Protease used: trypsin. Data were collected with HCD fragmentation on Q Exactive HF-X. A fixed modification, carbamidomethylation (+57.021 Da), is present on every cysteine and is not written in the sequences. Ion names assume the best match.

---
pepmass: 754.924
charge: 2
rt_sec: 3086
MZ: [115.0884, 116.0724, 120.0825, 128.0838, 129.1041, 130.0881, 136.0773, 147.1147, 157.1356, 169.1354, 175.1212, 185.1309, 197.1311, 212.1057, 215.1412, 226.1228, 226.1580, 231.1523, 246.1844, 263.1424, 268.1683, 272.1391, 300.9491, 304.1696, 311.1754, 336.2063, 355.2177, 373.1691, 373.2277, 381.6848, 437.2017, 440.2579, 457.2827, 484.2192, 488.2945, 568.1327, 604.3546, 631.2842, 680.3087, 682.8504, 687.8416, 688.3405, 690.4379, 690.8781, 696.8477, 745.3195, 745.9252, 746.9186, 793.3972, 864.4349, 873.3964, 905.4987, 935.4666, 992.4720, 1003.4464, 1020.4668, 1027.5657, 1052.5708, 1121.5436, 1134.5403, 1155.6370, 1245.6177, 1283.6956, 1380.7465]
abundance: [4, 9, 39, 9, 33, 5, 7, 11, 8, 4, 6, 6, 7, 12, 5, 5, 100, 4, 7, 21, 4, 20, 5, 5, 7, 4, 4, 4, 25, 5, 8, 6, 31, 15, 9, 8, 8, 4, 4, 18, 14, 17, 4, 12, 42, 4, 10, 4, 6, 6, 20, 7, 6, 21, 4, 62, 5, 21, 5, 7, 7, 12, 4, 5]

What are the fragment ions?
{"y1 +K": 147.1147, "y2 +V": 246.1844, "y4 +PN": 457.2827, "y5 +F": 604.3546, "y8 +FYL": 1027.5657, "y10 +GA": 1155.6370, "y11 +Q": 1283.6956, "y12 +P": 1380.7465, "y12(2+)": 690.8781, "b2 +KP": 226.1580, "b8": 905.4987, "b9 +F": 1052.5708, "y1-18": 129.1041, "y1-17": 130.0881, "y4-17": 440.2579, "b3-18": 336.2063, "parent-18(2+)": 745.9252, "internal PNV": 311.1754, "F immonium": 120.0825, "Y immonium": 136.0773}

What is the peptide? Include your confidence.
KPQGAFYLFPNVK
Assignment confidence: 99%